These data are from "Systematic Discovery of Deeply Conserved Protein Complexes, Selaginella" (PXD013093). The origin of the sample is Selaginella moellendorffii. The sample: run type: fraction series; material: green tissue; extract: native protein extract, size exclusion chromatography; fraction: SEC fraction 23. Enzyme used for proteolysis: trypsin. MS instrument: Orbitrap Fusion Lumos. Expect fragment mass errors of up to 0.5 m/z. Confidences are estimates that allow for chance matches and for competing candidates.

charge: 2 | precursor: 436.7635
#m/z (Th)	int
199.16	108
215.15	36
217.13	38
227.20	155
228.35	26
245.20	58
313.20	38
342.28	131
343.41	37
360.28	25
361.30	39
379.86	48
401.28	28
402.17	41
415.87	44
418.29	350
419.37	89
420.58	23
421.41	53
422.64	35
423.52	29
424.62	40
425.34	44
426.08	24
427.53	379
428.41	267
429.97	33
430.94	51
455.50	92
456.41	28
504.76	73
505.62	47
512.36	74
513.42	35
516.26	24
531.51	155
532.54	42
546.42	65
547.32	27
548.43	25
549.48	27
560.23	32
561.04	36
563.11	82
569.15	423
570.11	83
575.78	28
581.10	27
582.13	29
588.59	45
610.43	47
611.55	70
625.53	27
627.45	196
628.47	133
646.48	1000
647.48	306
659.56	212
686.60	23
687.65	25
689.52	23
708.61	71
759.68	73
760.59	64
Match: ILDLGSVR (prob. 99%)
Calculated monoisotopic mass: 871.5127 Da; Mass error: -0.3 ppm; Intensity explained: 49%; Cleavages seen: 4 of 7; Precursor neutral mass: 871.512 Da; Order taken from the database: S6-R8
Identified fragments: {"a2": 199.16, "b2": 227.20, "b3": 342.28, "y3": 361.30, "y4": 418.29, "y4 isotope": 419.37, "parent-H2O++": 427.53, "b4": 455.50, "b4 isotope": 456.41, "b5": 512.36, "y5": 531.51, "y5 isotope": 532.54, "y6": 646.48, "y6 isotope": 647.48}